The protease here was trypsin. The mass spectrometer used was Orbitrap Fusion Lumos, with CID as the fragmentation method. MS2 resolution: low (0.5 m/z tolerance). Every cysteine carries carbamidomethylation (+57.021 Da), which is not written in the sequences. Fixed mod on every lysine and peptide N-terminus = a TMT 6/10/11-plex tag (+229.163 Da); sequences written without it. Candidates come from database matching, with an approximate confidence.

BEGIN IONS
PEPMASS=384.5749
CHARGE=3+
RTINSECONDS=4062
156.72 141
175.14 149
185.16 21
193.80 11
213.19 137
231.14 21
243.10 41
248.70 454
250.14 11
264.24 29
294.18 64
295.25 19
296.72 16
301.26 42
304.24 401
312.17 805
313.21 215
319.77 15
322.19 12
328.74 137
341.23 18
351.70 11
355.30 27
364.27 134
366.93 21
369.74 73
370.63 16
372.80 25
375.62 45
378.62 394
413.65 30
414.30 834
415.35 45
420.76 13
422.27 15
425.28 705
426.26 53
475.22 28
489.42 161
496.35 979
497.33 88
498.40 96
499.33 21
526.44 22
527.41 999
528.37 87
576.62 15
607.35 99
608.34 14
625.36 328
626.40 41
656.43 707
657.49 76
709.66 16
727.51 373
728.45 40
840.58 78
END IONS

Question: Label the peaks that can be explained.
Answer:
| m/z | ion |
|---|---|
| 175.14 | y(1)+ |
| 312.17 | y(2)+ |
| 156.72 | y(2)++ |
| 425.28 | y(3)+ |
| 213.19 | y(3)++ |
| 496.35 | y(4)+ |
| 248.70 | y(4)++ |
| 625.36 | y(5)+ |
| 369.74 | y(6)++ |
| 301.26 | b(1)+ |
| 414.30 | b(2)+ |
| 527.41 | b(3)+ |
| 656.43 | b(4)+ |
| 328.74 | b(4)++ |
| 727.51 | b(5)+ |
| 364.27 | b(5)++ |
| 840.58 | b(6)+ |
| 489.42 | b(7)++ |
| 294.18 | y(2)-H2O+ |
| 607.35 | y(5)-H2O+ |
| 355.30 | b(5)-H2O++ |
| 378.62 | precursor-H2O+++ |
| 415.35 | b(2)+ iso1 |
| 497.33 | y(4)+ iso1 |
| 528.37 | b(3)+ iso1 |
| 608.34 | y(5)-H2O+ iso1 |
| 626.40 | y(5)+ iso1 |
| 657.49 | b(4)+ iso1 |
| 728.45 | b(5)+ iso1 |

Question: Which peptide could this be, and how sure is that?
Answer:
1. ALLEALHR 0.99

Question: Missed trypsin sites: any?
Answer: No.

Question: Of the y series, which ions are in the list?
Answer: y1, y2, y3, y4, y5 and y6.

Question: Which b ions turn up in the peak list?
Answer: b1, b2, b3, b4, b5, b6 and b7.